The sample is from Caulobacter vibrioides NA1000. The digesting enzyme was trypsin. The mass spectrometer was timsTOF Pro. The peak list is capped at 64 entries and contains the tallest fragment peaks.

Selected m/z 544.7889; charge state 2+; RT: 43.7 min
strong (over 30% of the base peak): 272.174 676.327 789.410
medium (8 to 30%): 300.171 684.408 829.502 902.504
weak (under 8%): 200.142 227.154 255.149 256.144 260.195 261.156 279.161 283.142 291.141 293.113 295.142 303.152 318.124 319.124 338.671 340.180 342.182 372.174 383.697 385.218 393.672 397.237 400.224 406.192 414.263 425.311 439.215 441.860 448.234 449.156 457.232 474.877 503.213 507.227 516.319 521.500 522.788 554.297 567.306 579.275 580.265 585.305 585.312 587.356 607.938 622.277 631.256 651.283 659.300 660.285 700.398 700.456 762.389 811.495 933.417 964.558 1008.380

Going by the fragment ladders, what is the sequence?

The neutral mass calculated from the precursor m/z 544.7889 and charge 2+ is 1087.563 Da.

y series, C-terminal end first, starting from the mass of water plus a proton (19.018):
y ion 448.234: +429.216 = an open gap
y ion 579.275: +131.041 = M
y ion 676.327: +97.052 = P
y ion 789.410: +113.083 = L/I
y ion 902.504: +113.094 = L/I
Step from the final y ion to the whole peptide (MH+): 186.07 = W

These singly charged ions give only part of the sequence: WLLPM{429.216}. L = Leu or Ile.

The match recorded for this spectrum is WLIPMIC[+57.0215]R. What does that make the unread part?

429.216: IC[+57.0215]R, 429.216 by calculation
Peptide mass: 1087.567 Da (calculated).

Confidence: 0.99
Peaks accounted for:
- 448.234: y3
- 579.275: y4
- 676.327: y5
- 338.671: y5^2+
- 789.410: y6
- 902.504: y7
- 300.171: b2
- 318.124: y2-NH3
- 659.300: y5-NH3
- 272.174: a2